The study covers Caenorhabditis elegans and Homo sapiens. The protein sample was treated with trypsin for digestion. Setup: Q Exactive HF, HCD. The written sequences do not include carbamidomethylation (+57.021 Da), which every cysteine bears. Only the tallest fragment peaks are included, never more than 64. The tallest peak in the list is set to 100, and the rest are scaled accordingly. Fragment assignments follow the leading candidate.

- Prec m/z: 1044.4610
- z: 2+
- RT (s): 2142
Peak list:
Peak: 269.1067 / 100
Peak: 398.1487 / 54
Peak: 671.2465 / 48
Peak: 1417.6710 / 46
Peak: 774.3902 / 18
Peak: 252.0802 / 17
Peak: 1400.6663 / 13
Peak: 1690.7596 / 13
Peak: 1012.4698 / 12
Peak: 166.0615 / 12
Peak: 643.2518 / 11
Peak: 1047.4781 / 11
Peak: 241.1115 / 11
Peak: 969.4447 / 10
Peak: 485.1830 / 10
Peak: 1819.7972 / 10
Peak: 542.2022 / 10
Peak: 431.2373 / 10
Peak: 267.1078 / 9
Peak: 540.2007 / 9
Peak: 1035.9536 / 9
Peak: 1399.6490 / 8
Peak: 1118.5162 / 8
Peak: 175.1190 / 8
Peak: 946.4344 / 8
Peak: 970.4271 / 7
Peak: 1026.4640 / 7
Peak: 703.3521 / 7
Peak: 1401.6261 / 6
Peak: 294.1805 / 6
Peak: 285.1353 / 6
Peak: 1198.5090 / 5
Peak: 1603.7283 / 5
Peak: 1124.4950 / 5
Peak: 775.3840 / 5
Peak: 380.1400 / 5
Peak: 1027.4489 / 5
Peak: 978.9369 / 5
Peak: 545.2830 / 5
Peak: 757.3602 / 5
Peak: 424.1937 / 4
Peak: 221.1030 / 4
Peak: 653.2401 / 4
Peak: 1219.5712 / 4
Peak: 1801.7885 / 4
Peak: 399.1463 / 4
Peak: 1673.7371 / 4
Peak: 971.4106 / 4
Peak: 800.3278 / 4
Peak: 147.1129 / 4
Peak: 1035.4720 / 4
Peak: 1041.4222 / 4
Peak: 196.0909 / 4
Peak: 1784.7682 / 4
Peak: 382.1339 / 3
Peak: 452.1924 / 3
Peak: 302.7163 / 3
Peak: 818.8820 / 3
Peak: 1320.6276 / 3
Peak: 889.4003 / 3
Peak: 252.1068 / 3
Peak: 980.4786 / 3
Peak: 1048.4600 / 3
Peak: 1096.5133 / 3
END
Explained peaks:
  269.1067 b2
  398.1487 b3
  671.2465 b6
  1417.6710 y14
  774.3902 y7
  1400.6663 y14-NH3
  1690.7596 y17
  643.2518 a6
  1047.4781 y10
  241.1115 a2
  485.1830 b4
  1819.7972 y18
  542.2022 b5
  431.2373 y3
  267.1078 HE internal
  1035.9536 precursor-NH3^2+
  1399.6490 y14-H2O
  1118.5162 y11
  946.4344 y9
  970.4271 y19-NH3^2+
  703.3521 y6
  294.1805 y2
  285.1353 HF internal
  1603.7283 y16
  380.1400 b3-H2O
  978.9369 y19^2+
  545.2830 y4
  757.3602 y7-NH3
  653.2401 b6-H2O
  1219.5712 y12
  1801.7885 y18-H2O
  1673.7371 y17-NH3
  971.4106 b19^2+
  147.1129 y1
  1041.4222 b10
  1320.6276 y13
  889.4003 y8
  252.1068 NH internal
Interpretation: MHESGEPTTATGDASANHFK
ID confidence: near certain
Alternatives: nothing close
Elemental formula: C86H130N26O33S; Theoretical neutral mass: 2086.9014 Da; Precursor mass error: +2.9 ppm; Explained intensity: 76%; From protein: Mitochondrial ornithine transporter 1 (CELE_T10F2.2, Q10050); Taxon: Caenorhabditis elegans; Neutral mass: 2086.907 Da